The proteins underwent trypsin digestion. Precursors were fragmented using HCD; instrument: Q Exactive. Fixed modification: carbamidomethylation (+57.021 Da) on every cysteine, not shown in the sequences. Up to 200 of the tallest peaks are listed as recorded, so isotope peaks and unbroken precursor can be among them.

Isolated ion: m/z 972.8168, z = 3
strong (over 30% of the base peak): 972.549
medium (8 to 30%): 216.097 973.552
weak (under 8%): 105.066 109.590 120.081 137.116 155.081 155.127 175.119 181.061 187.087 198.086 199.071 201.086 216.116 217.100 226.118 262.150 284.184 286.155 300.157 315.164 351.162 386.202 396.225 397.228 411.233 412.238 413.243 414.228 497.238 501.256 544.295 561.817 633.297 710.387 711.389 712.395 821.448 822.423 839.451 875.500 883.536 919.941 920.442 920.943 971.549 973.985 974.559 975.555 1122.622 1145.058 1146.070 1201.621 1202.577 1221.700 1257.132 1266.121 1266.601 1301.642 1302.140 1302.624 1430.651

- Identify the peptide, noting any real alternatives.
  SQVAELNDDDK[+8.0142]DDEIVFK[+8.0142]QPISCVK[+8.0142] (99%)

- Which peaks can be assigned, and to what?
  155.127 (y1) | 414.228 (y3) | 501.256 (y4) | 711.389 (y6) | 839.451 (y7) | 975.555 (y8) | 1122.622 (y9) | 561.817 (y9 2+) | 1221.700 (y10) | 1145.058 (y19 2+) | 1266.121 (y21 2+) | 1301.642 (y22 2+) | 216.097 (b2) | 315.164 (b3) | 386.202 (b4) | 137.116 (y1-H2O) | 821.448 (y7-H2O) | 822.423 (y7-NH3) | 1257.132 (y21-H2O 2+) | 198.086 (b2-H2O) | 199.071 (b2-NH3) | 497.238 (b5-H2O) | 201.086 (int(AE)) | 226.118 (int(QP)) | 284.184 (int(FK[+8.0142])) | 300.157 (int(VAE)) | 120.081 (imm F) | 217.100 (b2 isotope) | 712.395 (y6 isotope) | 1302.140 (y22 2+ isotope)

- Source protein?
  MKI67 FHA domain-interacting nucleolar phosphoprotein (NIFK, Q9BYG3), residues 247 to 271.

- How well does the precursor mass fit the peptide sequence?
  The calculated value is m/z 972.8168, and the resulting error is 0.0 ppm.

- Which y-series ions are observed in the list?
  y1, y3, y4, y6, y7, y8, y9, y10, y19, y21 and y22.

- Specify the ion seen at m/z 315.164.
  The ion observed at m/z 315.164 is b3. It represents the first 3 residues (SQV), charge 1+.